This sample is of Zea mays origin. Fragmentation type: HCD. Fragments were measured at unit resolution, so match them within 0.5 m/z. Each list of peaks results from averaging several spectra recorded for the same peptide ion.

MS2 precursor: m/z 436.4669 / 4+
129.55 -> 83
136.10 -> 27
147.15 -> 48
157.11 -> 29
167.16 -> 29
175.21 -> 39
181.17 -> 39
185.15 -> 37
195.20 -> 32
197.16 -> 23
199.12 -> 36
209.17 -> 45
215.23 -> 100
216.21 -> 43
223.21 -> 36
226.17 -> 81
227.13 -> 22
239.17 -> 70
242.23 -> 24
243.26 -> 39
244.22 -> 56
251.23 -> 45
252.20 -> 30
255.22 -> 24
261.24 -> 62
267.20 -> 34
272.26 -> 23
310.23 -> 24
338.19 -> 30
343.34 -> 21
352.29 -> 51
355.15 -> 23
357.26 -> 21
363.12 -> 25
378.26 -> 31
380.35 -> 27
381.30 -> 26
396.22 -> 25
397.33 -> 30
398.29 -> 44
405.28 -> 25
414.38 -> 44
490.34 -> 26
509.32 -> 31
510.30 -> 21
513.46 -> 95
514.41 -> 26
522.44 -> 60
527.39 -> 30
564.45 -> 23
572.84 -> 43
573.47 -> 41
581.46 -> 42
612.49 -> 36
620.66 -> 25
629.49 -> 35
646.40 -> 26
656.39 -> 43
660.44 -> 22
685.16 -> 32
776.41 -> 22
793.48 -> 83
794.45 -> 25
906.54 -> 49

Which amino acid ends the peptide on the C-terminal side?
Lysine [K].

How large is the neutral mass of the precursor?
Applying (m/z − 1.00728) × 4 yields 1741.838 Da.

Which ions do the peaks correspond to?
- 147.15: y(1)
- 261.24: y(2)
- 398.29: y(3)
- 527.39: y(4)
- 656.39: y(5)
- 793.48: y(6)
- 906.54: y(7)
- 522.44: y(8)²⁺
- 572.84: y(9)²⁺
- 629.49: y(10)²⁺
- 357.26: b(3)
- 380.35: y(3)-H2O
- 776.41: y(6)-NH3
- 215.23: a(2)
- 243.26: b(2) or y(2)-H2O
- 794.45: y(6) iso1

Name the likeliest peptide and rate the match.
LENELTHLHEEHNK (confident)

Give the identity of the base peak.
The identity of the m/z 215.23 peak is a(2): the first 2 residues (LE), charge 1+, minus CO.